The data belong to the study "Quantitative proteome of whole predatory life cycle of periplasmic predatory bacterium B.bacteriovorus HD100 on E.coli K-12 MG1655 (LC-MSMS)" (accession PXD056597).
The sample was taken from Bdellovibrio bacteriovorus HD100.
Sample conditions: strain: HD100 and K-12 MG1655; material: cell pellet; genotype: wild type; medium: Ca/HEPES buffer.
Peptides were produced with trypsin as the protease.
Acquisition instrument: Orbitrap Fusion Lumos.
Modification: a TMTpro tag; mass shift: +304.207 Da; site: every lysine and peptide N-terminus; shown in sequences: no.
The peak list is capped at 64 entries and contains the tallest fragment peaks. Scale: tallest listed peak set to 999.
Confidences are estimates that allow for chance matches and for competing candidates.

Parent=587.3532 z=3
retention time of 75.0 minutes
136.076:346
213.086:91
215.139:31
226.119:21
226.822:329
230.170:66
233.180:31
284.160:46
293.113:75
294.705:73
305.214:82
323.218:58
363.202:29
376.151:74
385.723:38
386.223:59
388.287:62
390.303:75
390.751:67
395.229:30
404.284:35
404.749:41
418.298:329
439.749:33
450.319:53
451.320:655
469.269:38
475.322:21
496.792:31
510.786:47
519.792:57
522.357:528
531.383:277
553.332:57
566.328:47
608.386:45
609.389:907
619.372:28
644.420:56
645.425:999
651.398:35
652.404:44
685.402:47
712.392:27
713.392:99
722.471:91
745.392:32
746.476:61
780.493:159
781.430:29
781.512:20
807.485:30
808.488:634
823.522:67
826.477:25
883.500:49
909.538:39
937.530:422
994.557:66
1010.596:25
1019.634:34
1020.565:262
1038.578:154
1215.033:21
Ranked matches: {"ILGGYETLSAK": 0.99}
Elemental formula: C68[13C]14H136N14[15N]4O23 | Calculated monoisotopic mass: 1759.0377 Da | Precursor mass error: +0.1 ppm | Explained intensity: 73% | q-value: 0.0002 | Measured neutral mass: 1759.038 Da
Annotation: y1 = 451.320, y2 = 522.357, y3 = 609.389, y4 = 722.471, y5 = 823.522, b1 = 418.298, b2 = 531.383, b4 = 645.425, b5 = 808.488, b6 = 937.530, b7 = 1038.578, b7-H2O = 1020.565, a1 = 390.303, a5 = 780.493, a6 = 909.538, internal-TL = 215.139, internal-YE = 293.113, imm Y = 136.076, tag ion = 305.214